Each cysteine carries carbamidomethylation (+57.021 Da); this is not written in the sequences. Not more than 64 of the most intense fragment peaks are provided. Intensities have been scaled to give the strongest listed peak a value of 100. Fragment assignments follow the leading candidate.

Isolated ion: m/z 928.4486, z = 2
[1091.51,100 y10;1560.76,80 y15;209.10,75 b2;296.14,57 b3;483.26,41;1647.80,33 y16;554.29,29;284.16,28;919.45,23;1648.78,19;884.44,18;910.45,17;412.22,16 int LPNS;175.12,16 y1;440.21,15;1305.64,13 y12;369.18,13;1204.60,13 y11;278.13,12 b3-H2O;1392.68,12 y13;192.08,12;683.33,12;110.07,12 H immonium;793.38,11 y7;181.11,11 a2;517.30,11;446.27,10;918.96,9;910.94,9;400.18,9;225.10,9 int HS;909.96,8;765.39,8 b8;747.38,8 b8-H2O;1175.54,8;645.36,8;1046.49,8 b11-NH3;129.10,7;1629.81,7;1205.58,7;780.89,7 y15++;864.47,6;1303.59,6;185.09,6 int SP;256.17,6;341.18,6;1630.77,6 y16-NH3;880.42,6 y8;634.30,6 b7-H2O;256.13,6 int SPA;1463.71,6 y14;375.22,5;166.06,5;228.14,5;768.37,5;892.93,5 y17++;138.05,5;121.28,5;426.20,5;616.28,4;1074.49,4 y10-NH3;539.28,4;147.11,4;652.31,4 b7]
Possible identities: {"AHSPASTLPNSPGSTFER": "99%"}
Mods: none
Elemental formula: C79H122N24O28
Calculated monoisotopic mass: 1854.8860 Da
Precursor error: -1.8 ppm
Intensity explained: 58%
Bond coverage: 11 of 17
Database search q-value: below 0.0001
Protein match: Collagen alpha-1(XVII) chain (COL17A1, Q9UMD9)
Location: 83-100
Order not fixed by the main ion series: P9-N10, P12-E17

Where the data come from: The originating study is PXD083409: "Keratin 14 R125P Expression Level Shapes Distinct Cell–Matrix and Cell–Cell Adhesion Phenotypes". The sample material stems from Homo sapiens. Conditions of this sample: material: integrin adhesion complexes from keratinocytes; time: 72 h culture; extract: DTBP-crosslinked integrin adhesion complex isolation, in-gel trypsin digestion. Protease for the digest: trypsin. Instrument = Q Exactive HF.